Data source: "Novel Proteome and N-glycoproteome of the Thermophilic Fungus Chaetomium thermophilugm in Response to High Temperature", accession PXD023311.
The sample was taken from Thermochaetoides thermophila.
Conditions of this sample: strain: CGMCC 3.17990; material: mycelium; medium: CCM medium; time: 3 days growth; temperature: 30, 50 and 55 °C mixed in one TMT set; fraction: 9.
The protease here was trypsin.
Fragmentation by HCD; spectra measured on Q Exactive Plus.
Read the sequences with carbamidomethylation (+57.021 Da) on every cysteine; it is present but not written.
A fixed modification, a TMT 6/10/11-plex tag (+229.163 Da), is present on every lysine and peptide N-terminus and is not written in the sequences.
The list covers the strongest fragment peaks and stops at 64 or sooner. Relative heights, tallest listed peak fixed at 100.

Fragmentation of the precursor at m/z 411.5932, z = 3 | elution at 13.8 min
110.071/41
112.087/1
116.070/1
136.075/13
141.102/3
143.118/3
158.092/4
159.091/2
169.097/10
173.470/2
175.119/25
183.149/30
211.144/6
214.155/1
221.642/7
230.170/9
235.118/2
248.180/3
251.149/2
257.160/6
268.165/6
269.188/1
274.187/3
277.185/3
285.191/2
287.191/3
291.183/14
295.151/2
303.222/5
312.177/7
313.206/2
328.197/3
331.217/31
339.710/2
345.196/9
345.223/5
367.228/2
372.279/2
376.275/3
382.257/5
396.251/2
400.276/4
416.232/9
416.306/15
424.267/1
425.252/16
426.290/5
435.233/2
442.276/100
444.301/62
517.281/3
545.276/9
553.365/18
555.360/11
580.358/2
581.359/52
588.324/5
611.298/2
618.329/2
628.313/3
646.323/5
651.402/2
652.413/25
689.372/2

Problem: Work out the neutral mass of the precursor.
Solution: That works out to 1231.758 Da: (m/z − 1.00728) × 3.

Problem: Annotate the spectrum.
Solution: 175.119 (y1+ +R) | 274.187 (y2+ +V) | 345.223 (y3+ +A) | 442.276 (y4+ +P) | 221.642 (y4++) | 555.360 (y5+ +L) | 652.413 (y6+ +P) | 331.217 (b1+ +T) | 444.301 (b2+ +I) | 581.359 (b3+ +H) | 291.183 (b3++) | 339.710 (b4++ +P) | 396.251 (b5++ +L) | 158.092 (y1-NH3+) | 257.160 (y2-NH3+) | 328.197 (y3-NH3+) | 424.267 (y4-H2O+) | 425.252 (y4-NH3+) | 426.290 (b2-H2O+) | 303.222 (a1+) | 416.306 (a2+) | 553.365 (a3+) | 141.102 (internal PA-CO) | 169.097 (internal PA) | 183.149 (internal PL-CO) | 211.144 (internal PL) | 235.118 (internal HP) | 251.149 (internal IH) | 268.165 (internal PAV) | 110.071 (Imm-H) | 112.087 (Imm-R-NH3) | 230.170 (intact tag)

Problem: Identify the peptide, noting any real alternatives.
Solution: {"TIHPLPAVR": 0.99}